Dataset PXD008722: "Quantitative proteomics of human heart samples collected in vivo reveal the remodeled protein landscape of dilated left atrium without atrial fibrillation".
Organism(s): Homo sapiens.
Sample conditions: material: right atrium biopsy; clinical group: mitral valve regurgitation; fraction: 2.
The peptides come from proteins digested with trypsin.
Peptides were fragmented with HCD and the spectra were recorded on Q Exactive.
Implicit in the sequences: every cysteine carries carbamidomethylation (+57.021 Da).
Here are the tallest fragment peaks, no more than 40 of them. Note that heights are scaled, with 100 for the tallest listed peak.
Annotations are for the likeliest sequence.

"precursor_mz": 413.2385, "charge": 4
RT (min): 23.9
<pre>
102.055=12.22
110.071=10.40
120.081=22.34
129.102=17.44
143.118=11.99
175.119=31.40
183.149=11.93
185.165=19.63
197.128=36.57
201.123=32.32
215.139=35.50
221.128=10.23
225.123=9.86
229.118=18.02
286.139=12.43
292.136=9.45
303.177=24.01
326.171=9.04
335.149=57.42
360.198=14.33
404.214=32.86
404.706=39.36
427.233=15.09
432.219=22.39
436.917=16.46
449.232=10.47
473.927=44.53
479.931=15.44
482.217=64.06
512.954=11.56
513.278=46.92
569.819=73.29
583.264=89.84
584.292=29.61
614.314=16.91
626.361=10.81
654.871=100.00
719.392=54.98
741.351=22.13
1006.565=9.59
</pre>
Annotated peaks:
y11^2+ 654.87
y9^2+ 569.82
y12^2+ 719.39
y8^2+ 513.28
VE-CO internal 201.12
y1 175.12
y2 303.18
y3 432.22
y6 741.35
a2 185.17
VE internal 229.12
y11^3+ 436.92
y12^3+ 479.93
y12^4+ 360.20
VEG internal 286.14
immonium E 102.06
y13^3+ 512.95
y10^2+ 626.36
y7^2+ 449.23
Plausible peptides: {"IVEGILKRPPDEQR": "99%"}
Chemical formula: C72H124N22O22 | Calculated monoisotopic mass: 1648.9261 Da | Precursor mass error: -0.7 ppm | Explained intensity: 48% | Backbone bonds with an ion: 11 of 13 | Source protein: Elongin-B (ELOB, Q15370) | Precursor neutral mass: 1648.925 Da | Stretches of unproven order: P9-D11